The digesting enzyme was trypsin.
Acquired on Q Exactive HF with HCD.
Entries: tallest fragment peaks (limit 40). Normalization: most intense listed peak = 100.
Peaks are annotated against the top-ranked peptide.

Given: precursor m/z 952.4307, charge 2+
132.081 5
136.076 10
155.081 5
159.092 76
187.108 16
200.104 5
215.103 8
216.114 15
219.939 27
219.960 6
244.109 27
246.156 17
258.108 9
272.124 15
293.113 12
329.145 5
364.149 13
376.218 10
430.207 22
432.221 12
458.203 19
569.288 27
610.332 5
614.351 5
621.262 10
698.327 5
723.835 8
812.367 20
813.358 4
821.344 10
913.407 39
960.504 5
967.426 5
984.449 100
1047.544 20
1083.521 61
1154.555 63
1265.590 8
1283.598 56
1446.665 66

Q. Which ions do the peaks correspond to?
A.
mz,ion
984.45,y9
159.09,W immonium
1446.67,y13
1154.56,y11
1083.52,y10
1283.60,y12
913.41,y8
244.11,internal GW
430.21,a4
812.37,y7
458.20,b4
246.16,y2
187.11,a2
272.12,b3
216.11,internal GW-CO
364.15,internal YEA
293.11,internal YE
432.22,y4
821.34,b7
136.08,Y immonium
621.26,b5
258.11,internal GEA
723.84,y13(2+)
1265.59,y12-H2O
215.10,b2
967.43,y9-NH3
698.33,y6

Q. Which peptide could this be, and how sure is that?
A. DVGWYEAVATNEHGEAR
Chance of being right: 0.99

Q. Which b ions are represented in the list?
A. b2, b3, b4, b5 and b7.